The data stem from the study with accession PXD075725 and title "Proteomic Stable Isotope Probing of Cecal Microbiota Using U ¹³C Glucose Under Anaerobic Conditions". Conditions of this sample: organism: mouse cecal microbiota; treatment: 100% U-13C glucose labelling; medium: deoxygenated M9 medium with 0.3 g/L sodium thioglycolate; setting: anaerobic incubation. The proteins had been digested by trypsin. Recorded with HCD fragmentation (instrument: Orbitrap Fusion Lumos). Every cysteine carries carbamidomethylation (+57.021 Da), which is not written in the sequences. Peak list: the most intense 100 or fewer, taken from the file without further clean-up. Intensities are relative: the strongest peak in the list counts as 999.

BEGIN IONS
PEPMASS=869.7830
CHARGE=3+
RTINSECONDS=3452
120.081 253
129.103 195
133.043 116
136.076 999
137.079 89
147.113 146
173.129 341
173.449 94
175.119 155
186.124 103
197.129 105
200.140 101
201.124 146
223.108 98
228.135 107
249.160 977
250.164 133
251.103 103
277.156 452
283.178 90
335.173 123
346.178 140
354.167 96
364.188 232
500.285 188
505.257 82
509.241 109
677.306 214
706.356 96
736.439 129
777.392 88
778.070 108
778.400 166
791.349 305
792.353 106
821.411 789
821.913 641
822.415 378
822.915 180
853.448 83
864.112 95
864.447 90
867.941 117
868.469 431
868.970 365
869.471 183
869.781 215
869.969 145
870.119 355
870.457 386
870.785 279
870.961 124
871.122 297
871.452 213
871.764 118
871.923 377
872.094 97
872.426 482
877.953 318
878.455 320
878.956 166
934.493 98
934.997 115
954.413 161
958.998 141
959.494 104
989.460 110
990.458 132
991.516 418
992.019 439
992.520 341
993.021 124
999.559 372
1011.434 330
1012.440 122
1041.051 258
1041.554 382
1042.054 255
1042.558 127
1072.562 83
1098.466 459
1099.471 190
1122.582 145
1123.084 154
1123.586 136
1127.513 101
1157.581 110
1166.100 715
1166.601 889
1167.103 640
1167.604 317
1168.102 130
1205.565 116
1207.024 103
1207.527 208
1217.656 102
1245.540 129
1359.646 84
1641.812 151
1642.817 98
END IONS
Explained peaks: 136.08 is imm(Y), 249.16 is a(2), 1166.60 is y(20)^2 13C, 821.41 is y(14)^2, 1166.10 is y(20)^2, 821.91 is y(14)^2 13C, 1167.10 is y(20)^2 13C2, 277.16 is b(2), 992.02 is y(17)^2 13C, 991.52 is y(17)^2, 870.46 is precursor^3 13C2, 1041.55 is y(18)^2 13C, 822.42 is y(14)^2 13C2, 870.12 is precursor^3 13C, 992.52 is y(17)^2 13C2, 173.13 is int LS-CO, 878.46 is y(15)^2 13C, 877.95 is y(15)^2, 1167.60 is y(20)^2 13C3, 870.79 is precursor^3 13C3, 1041.05 is y(18)^2, 1042.05 is y(18)^2 13C2, 364.19 is b(3), 869.78 is precursor^3, 129.10 is y(1)-H2O, 822.92 is y(14)^2 13C3, 878.96 is y(15)^2 13C2, 1123.08 is y(19)^2 13C, 1641.81 is y(14), 201.12 is int LS, 147.11 is y(1), 1122.58 is y(19)^2, 346.18 is b(3)-H2O, 1123.59 is y(19)^2 13C2, 250.16 is a(2) 13C, 736.44 is y(6), 1042.56 is y(18)^2 13C3, 993.02 is y(17)^2 13C3, 935.00 is y(16)^2 13C, 1157.58 is y(20)-NH3^2, 509.24 is b(4)-H2O, 228.14 is int NL, 186.12 is int GK, 251.10 is int SY, 200.14 is int NL-CO, 1642.82 is y(14) 13C, 223.11 is int SY-CO, 934.49 is y(16)^2, 864.11 is precursor-NH3^3, 283.18 is int PGK, 864.45 is precursor-NH3^3 13C, 137.08 is imm(Y) 13C, 1359.65 is y(11), 853.45 is b(7)
Best candidate: YLSYVNLLPGKYDETDGKQLYK
Confidence in the match: 0.99
Could also be: -
Mods: none
Molecular formula: C121H183N27O37
Mass error: +0.1 ppm
Intensity explained: 64%
Cleavages seen: 10 of 21
Residues whose order the peaks leave open: Y1-L2, P9-K11, Y12-D16, G17-Y21